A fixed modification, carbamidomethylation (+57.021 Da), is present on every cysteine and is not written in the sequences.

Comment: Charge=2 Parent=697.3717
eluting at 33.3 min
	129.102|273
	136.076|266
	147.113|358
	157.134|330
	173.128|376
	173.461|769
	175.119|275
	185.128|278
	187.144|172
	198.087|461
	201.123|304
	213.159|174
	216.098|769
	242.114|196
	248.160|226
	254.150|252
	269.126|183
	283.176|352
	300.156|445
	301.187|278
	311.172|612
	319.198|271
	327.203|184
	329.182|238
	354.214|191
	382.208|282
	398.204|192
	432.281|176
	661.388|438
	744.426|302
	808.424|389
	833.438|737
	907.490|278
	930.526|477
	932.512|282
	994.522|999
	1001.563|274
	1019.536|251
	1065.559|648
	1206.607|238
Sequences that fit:
* GASLASVM[+15.9949]GATLATK (0.99)
Chemical formula: C58H104N16O21S; Monoisotopic mass: 1392.7283 Da; Mass error: +0.4 ppm; Share of listed intensity explained: 64%; Bond coverage: 10 of 14; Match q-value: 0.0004; Precursor neutral mass: 1392.729 Da
Peaks accounted for:
mz,ion
129.10,y(1)-H2O
147.11,y(1)
157.13,internal-LA-CO
173.13,internal-SL-CO
185.13,internal-LA
198.09,b(3)-H2O
201.12,internal-SL
216.10,b(3)
248.16,y(2)
301.19,y(3)-H2O
311.17,b(4)-H2O
319.20,y(3)
329.18,b(4)
382.21,b(5)-H2O
432.28,y(4)
661.39,y(7)
744.43,y(8)-CH4SO
808.42,y(8)
907.49,y(9)
930.53,y(10)-CH4SO
994.52,y(10)
1001.56,y(11)-CH4SO
1065.56,y(11)

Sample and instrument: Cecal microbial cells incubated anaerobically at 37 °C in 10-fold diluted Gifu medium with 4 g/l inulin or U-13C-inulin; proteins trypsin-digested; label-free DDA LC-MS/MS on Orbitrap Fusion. Digestion of the proteins employed trypsin. Mass spectrometer: Orbitrap Fusion. Fragmentation method: HCD.